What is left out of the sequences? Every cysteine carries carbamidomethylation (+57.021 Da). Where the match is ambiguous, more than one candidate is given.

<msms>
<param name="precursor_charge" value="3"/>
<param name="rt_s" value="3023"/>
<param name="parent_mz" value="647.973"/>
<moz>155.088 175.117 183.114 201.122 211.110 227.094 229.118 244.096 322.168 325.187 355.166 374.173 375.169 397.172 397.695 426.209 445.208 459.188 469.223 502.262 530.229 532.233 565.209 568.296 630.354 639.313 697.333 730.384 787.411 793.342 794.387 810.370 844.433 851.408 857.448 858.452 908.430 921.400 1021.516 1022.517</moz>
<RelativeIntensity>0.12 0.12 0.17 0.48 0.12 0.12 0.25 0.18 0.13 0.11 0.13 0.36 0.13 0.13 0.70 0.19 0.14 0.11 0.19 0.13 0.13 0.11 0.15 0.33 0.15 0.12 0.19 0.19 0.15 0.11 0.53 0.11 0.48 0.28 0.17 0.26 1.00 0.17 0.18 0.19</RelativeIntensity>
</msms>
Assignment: EVYASQDQLGGPEVM(ox)FR (0.99)
PTMs: oxidation on M15
Elemental formula: C84H128N22O29S
Explained intensity: 73%
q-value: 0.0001
Organism: Toxoplasma gondii
Observed mass: 1940.897 Da
Stretches of unproven order: E1-V2, Y3-D7, M15-F16
Explained peaks: [(908.430, "y8"), (397.695, "y6^2+"), (794.387, "y6"), (201.122, "a2"), (844.433, "y8-CH4SO"), (374.173, "b3-H2O"), (568.296, "y4"), (851.408, "y7"), (229.118, "b2"), (426.209, "y7^2+"), (469.223, "y3"), (1022.517, "y9 isotope"), (697.333, "y5"), (730.384, "y6-CH4SO"), (1021.516, "y9"), (921.400, "b8"), (787.411, "y7-CH4SO"), (445.208, "b4-H2O"), (502.262, "y9-H2O^2+"), (211.110, "b2-H2O"), (175.117, "y1"), (793.342, "b7"), (325.187, "int(LGGP)")]

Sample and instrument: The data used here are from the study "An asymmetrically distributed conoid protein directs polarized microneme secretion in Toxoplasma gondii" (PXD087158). Sample species: Toxoplasma gondii ME49. Sample conditions: extract: streptavidin enrichment of biotinylated proteins, in-gel tryptic digest. The peptides result from digestion with trypsin.